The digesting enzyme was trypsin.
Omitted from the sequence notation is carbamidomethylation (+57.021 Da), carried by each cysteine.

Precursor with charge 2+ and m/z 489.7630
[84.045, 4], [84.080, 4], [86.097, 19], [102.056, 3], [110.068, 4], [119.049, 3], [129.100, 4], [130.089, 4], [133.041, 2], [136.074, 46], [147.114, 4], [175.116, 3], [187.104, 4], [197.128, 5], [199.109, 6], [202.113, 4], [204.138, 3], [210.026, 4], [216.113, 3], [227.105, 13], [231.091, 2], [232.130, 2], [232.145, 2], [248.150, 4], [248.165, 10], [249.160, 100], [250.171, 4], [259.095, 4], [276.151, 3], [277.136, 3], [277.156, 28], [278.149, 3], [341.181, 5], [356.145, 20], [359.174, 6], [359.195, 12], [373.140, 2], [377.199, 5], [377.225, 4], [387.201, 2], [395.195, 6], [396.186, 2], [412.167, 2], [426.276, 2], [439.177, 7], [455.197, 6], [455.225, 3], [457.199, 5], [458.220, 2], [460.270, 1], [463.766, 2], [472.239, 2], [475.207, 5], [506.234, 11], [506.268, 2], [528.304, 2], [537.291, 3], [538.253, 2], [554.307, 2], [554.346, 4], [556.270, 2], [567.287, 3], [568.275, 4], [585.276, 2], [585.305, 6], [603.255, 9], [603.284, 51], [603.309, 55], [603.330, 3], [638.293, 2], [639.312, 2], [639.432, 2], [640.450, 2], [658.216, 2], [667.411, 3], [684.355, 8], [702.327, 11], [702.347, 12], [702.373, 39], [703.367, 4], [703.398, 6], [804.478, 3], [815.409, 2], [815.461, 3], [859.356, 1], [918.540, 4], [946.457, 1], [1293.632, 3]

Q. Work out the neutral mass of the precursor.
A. 977.511 Da. Working: subtract the proton mass 1.00728 from the m/z, then multiply by 2.

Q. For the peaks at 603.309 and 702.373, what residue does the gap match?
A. The residue matching the gap of 99.064 is valine (V), residue mass 99.068.

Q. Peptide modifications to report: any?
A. Modifications to report: none.

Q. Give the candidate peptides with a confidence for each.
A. YIVPEETK
Assignment confidence: confident

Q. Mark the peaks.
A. E-H2O immonium at 84.045; K-NH3 immonium at 84.080; L/I immonium at 86.097; E immonium at 102.056; y1-H2O at 129.100; y1-NH3 at 130.089; Y immonium at 136.074; y1 at 147.114; internal VP at 197.128; internal PE-CO at 199.109; internal PE at 227.105; y2 at 248.165; a2 at 249.160; internal EE at 259.095; b2 at 277.156; internal PEE at 356.145; y3-H2O at 359.195; y3 at 377.199; internal VPEE at 455.225; internal PEET at 457.199; y4 at 506.234; y5-H2O at 585.276; y5 at 603.309; y6-H2O at 684.355; y6 at 702.373; y6 isotope at 703.367; y7 at 815.461

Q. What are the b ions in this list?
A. b2.

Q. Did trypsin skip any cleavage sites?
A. There are none.

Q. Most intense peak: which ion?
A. m/z 249.160 is due to a2, that is, the first 2 residues (YI), charge 1+, minus CO.

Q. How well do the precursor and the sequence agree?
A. With a calculated m/z of 489.7608, the error comes to +4.6 ppm.